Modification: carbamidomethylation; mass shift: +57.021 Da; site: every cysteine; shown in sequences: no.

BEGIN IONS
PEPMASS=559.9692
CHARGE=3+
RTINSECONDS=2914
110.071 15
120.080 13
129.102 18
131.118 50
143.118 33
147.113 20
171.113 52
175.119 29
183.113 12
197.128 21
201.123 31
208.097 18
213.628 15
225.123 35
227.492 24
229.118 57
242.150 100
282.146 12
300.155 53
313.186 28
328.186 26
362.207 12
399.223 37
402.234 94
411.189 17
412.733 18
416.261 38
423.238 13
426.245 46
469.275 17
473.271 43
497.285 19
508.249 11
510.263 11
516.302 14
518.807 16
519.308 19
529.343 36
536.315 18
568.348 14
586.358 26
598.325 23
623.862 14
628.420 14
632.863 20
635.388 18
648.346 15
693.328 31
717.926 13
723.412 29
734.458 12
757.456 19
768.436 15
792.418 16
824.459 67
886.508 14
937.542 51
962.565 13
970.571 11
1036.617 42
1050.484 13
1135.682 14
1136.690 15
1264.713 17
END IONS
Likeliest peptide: AHAVEGQVEEVLGALR
Probability: 0.90
Modifications: none; Calculated monoisotopic mass: 1676.8846 Da; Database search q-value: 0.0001; Stretches of unproven order: A1-E5, G6-Q7, G13-L15
Ion assignments:
imm(H) 110.071
y1 175.119
y4 416.261
b5 508.249
y5 529.343
y6 628.420
b7 693.328
y7 757.456
y8 886.508
b10 1050.484
Apparently also in the isolation window: LQAVEVVITHLAPGTK, charge 3, m/z 559.33; its peaks: y1 147.113, b2 242.150, b3 313.186, y4 402.234, y5 473.271, y6 586.358, y7 723.412, y8 824.459, y9 937.542, y10 1036.617, y11 1135.682

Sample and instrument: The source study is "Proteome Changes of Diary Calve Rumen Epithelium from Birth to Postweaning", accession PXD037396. Sampled organism(s): Bos taurus. Conditions of this sample: strain: Holstein; material: rumen epithelium. The digestion used trypsin. Which instrument and fragmentation? Q Exactive HF and HCD.